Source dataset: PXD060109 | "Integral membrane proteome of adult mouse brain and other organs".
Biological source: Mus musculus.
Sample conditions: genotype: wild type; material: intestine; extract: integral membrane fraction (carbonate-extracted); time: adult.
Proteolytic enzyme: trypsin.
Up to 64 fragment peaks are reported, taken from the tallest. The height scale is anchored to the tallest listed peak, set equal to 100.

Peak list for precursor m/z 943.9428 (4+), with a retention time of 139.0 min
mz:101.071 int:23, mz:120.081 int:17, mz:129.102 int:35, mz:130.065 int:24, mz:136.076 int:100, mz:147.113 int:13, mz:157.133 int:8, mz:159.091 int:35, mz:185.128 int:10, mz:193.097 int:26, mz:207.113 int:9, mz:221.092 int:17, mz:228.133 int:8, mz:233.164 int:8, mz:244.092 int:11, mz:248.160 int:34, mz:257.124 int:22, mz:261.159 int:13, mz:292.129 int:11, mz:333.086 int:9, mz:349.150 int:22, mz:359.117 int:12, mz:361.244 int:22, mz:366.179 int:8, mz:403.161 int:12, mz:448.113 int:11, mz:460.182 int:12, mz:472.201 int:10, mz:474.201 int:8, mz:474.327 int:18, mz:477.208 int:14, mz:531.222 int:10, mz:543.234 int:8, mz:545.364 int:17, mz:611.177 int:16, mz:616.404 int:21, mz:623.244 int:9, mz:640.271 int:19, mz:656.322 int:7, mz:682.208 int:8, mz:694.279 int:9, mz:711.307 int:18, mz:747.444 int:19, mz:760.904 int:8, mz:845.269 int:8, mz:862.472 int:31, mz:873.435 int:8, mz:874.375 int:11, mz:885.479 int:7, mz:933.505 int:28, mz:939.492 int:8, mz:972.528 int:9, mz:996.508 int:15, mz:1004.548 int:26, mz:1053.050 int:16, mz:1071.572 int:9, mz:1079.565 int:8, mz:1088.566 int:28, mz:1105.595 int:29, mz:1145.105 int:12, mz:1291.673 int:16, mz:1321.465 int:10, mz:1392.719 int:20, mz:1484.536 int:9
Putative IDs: {"GYQQYAYDGC(+57.02)DYIALNEDLKTWTAADMAALITK": 0.99}
PTMs: carbamidomethylation on C10
Elemental formula: C168H250N40O55S2
Explained intensity: 82%
Cleavages seen: 26 of 32
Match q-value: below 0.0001
Order not shown by the fragments: G1-Y2, D8-D11, E17-L19
Ion assignments:
mz:101.071 int:23 = imm. Q, mz:120.081 int:17 = ?, mz:129.102 int:35 = y1-H2O, mz:130.065 int:24 = ?, mz:136.076 int:100 = imm. Y, mz:147.113 int:13 = y1, mz:157.133 int:8 = internal IA-CO, mz:159.091 int:35 = imm. W, mz:185.128 int:10 = internal IA, mz:193.097 int:26 = a2, mz:207.113 int:9 = ?, mz:221.092 int:17 = b2, mz:228.133 int:8 = internal LN, mz:233.164 int:8 = ?, mz:244.092 int:11 = internal NE, mz:248.160 int:34 = y2, mz:257.124 int:22 = internal QQ, mz:261.159 int:13 = ?, mz:292.129 int:11 = internal YQ, mz:333.086 int:9 = internal DGC(+57.02), mz:349.150 int:22 = b3, mz:359.117 int:12 = internal NED, mz:361.244 int:22 = y3, mz:366.179 int:8 = ?, mz:403.161 int:12 = ?, mz:448.113 int:11 = internal DGC(+57.02)D, mz:460.182 int:12 = b4-NH3, mz:472.201 int:10 = internal LNED, mz:474.201 int:8 = ?, mz:474.327 int:18 = y4, mz:477.208 int:14 = b4, mz:531.222 int:10 = ?, mz:543.234 int:8 = ?, mz:545.364 int:17 = y5, mz:611.177 int:16 = ?, mz:616.404 int:21 = y6, mz:623.244 int:9 = b5-NH3, mz:640.271 int:19 = b5, mz:656.322 int:7 = ?, mz:682.208 int:8 = ?, mz:694.279 int:9 = b6-NH3, mz:711.307 int:18 = b6, mz:747.444 int:19 = y7, mz:760.904 int:8 = y14²⁺, mz:845.269 int:8 = ?, mz:862.472 int:31 = y8, mz:873.435 int:8 = ?, mz:874.375 int:11 = b7, mz:885.479 int:7 = ?, mz:933.505 int:28 = y9, mz:939.492 int:8 = y17²⁺, mz:972.528 int:9 = ?, mz:996.508 int:15 = y18²⁺, mz:1004.548 int:26 = y10, mz:1053.050 int:16 = y19²⁺, mz:1071.572 int:9 = ?, mz:1079.565 int:8 = y20-H2O²⁺, mz:1088.566 int:28 = y20²⁺, mz:1105.595 int:29 = y11, mz:1145.105 int:12 = y21²⁺, mz:1291.673 int:16 = y12, mz:1321.465 int:10 = b11, mz:1392.719 int:20 = y13, mz:1484.536 int:9 = b12